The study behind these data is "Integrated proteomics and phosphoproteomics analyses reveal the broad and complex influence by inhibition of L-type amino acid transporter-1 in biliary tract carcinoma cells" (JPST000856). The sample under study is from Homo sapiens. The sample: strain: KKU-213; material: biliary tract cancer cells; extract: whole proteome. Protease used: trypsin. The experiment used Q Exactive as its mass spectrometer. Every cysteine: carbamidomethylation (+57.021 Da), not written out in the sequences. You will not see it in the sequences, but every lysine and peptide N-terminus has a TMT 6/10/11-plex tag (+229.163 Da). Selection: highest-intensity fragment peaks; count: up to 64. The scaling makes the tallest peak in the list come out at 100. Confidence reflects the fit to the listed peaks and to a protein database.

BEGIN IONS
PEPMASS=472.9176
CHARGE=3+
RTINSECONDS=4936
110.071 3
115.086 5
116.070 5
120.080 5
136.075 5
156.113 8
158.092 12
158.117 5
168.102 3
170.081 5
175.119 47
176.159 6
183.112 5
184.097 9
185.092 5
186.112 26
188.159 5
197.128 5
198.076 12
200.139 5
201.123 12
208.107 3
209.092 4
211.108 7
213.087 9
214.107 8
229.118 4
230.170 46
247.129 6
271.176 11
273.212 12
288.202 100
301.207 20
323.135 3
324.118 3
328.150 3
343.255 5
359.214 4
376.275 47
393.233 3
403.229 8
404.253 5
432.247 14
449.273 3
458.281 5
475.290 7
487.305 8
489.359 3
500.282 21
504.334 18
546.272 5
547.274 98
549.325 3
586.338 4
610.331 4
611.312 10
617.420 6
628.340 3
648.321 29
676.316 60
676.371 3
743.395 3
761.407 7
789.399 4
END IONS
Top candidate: AMDEIQPDLR
Confidence: very high
Error: +2.0 ppm
Explained intensity: 66%
Bonds covered: 9 of 9
Organism: Homo sapiens
Stretches of unproven order: none
Assignments: {"y2": 288.202, "b3": 547.274, "b4": 676.316, "y1": 175.119, "tag ion": 230.170, "a4": 648.321, "y4": 500.282, "b1": 301.207, "b2": 432.247, "y1-NH3": 158.092, "a1": 273.212, "DL-CO internal": 201.123, "y2-NH3": 271.176, "y5-NH3": 611.312, "PD internal": 213.087, "y3": 403.229, "a5": 761.407, "PD-CO internal": 185.092, "a2": 404.253, "y5-H2O": 610.331, "DL internal": 229.118, "b5": 789.399, "y5": 628.340}